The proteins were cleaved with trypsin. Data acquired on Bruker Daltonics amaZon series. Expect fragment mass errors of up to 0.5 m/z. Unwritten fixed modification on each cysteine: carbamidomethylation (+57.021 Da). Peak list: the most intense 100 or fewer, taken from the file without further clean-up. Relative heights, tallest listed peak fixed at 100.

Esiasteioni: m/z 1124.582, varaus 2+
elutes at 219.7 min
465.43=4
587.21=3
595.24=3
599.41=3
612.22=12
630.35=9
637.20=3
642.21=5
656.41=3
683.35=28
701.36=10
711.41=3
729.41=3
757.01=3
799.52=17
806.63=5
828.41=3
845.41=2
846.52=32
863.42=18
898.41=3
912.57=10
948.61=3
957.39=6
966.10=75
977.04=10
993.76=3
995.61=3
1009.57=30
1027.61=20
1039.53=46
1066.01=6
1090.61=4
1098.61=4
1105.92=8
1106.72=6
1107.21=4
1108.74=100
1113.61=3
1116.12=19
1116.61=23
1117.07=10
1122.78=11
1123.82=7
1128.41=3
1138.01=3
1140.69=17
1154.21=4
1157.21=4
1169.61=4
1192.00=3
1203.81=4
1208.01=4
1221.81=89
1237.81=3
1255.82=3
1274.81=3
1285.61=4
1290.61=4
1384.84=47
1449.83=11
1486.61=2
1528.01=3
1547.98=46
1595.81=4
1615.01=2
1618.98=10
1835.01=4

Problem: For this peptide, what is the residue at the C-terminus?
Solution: Lysine, symbol K.

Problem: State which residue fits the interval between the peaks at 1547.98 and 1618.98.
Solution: That is a gap of 71.00, so it matches alanine (A) (residue mass 71.04).

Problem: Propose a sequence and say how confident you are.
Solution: IGFPNTAYYLPVIYSLTGMK - confident, 99%

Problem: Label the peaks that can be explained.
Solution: 799.52 -> y_7, 912.57 -> y_8, 1108.74 -> y_10, 1221.81 -> y_11, 1384.84 -> y_12, 1547.98 -> y_13, 1618.98 -> y_14, 966.10 -> y_17++, 1039.53 -> y_18++, 630.35 -> b_6, 701.36 -> b_7, 1027.61 -> b_9, 1140.69 -> b_10, 1237.81 -> b_11, 1449.83 -> b_13, 1090.61 -> y_10-H2O, 1203.81 -> y_11-H2O, 683.35 -> b_7-H2O, 846.52 -> b_8-H2O, 1009.57 -> b_9-H2O

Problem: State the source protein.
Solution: CO-methylating acetyl-CoA synthase (DSCO28_59730, A0A5K7ZYQ9, Desulfosarcina ovata), residues 37 to 56; the same sequence is also encoded elsewhere (other genes: 1).

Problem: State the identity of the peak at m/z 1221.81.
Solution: It is y_11 at m/z 1221.81: the last 11 residues (LPVIYSLTGMK), charge 1+.